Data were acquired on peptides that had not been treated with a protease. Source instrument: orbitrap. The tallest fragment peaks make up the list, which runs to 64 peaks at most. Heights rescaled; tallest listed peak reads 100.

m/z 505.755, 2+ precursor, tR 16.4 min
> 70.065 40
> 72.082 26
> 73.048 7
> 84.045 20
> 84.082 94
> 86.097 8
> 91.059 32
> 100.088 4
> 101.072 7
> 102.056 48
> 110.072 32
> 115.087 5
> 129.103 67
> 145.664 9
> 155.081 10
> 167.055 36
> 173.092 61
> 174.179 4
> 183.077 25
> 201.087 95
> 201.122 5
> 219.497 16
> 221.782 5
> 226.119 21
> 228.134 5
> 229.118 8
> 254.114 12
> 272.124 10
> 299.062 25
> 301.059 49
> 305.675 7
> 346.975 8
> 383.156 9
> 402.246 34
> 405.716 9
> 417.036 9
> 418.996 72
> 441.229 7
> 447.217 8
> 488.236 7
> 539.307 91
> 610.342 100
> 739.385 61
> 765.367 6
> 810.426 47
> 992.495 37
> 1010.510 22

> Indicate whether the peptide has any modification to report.
No reportable modification.

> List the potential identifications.
EAAEAHRQV
Confidence in the match: 99%

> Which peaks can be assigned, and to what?
72.082 V immonium | 84.045 E-H2O immonium | 101.072 Q immonium | 102.056 a1 | 110.072 H immonium | 173.092 a2 | 183.077 b2-H2O | 201.087 b2 | 228.134 y2-H2O | 229.118 y2-NH3 | 254.114 b3-H2O | 272.124 b3 | 305.675 y5²⁺ | 383.156 b4-H2O | 402.246 y3 | 405.716 y7²⁺ | 441.229 y8²⁺ | 447.217 b8²⁺ | 539.307 y4 | 610.342 y5 | 739.385 y6 | 765.367 b7 | 810.426 y7